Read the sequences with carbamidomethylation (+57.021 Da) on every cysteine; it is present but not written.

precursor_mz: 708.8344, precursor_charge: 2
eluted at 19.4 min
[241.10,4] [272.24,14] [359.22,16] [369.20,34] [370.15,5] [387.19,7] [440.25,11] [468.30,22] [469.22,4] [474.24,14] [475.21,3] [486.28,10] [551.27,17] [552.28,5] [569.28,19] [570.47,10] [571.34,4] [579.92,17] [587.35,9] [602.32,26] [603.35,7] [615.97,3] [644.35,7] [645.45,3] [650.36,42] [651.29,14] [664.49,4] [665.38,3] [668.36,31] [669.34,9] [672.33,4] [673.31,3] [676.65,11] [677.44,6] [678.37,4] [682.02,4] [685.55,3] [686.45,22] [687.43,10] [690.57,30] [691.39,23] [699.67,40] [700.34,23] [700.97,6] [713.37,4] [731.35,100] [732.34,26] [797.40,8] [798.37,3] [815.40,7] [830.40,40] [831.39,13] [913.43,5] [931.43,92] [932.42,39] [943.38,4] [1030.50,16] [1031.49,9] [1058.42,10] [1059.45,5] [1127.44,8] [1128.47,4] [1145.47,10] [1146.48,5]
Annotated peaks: b2-H2O (241.10) | y2 (272.24) | y3 (359.22) | b3-H2O (369.20) | b3 (387.19) | b4-H2O (468.30) | y4 (474.24) | y4 iso1 (475.21) | b4 (486.28) | b5-H2O (569.28) | y10^2 (579.92) | b5 (587.35) | y5 (602.32) | y5 iso1 (603.35) | y11^2 (644.35) | b6-H2O (668.36) | b6 (686.45) | b6 iso1 (687.43) | parent-H2O^2 (699.67) | y6-H2O (713.37) | y6 (731.35) | y6 iso1 (732.34) | b7-H2O (797.40) | b7 (815.40) | y7 (830.40) | y7 iso1 (831.39) | y8-H2O (913.43) | y8 (931.43) | y8 iso1 (932.42) | b8 (943.38) | y9 (1030.50) | y9 iso1 (1031.49) | b9 (1058.42) | b9 iso1 (1059.45) | b10-H2O (1127.44) | b10 (1145.47) | b10 iso1 (1146.48)
Putative peptide: EEQVTVEQDSPR
ID confidence: high, 99%
Bond coverage: 10 of 11
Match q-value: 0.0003
Termini: one end was not made by the enzyme
Order not fixed by the main ion series: P11-R12

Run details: Experimental condition: run type: standard; material: synthetic tryptic peptide pool. MS2 spectra: CID, acquired on Orbitrap Fusion ETD. Fragments were measured at unit resolution, so match them within 0.5 m/z. The peptides are synthetic standards.